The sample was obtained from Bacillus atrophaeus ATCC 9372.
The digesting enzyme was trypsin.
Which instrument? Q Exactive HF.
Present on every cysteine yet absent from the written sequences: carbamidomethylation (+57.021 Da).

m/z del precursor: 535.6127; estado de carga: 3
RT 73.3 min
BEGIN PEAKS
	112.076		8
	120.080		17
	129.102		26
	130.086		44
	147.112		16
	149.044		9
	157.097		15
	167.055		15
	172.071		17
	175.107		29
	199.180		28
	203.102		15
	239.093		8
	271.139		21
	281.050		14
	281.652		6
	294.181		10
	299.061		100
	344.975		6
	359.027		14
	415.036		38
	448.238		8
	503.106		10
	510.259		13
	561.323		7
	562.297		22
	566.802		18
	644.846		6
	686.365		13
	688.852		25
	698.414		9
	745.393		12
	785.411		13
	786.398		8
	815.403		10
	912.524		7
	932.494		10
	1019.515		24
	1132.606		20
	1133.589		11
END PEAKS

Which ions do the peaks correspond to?
y1 +K	147.112
y4 +TAE	448.238
y5 +L	561.323
y7 +SH	785.411
y9 +SF	1019.515
y9++	510.259
y10 +L	1132.606
y10++	566.802
y12++ +GV	644.846
b2 +TT	203.102
y1-H2O	129.102
y1-NH3	130.086
a2	175.107
internal NGV	271.139
Imm-F	120.080

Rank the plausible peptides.
TTNGVLSFSHLTAEK
P(correct): 99%

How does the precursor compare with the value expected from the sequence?
The calculated m/z comes out at 535.6141, for an error of -2.7 ppm.

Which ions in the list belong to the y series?
y1, y4, y5, y7, y9, y10 and y12.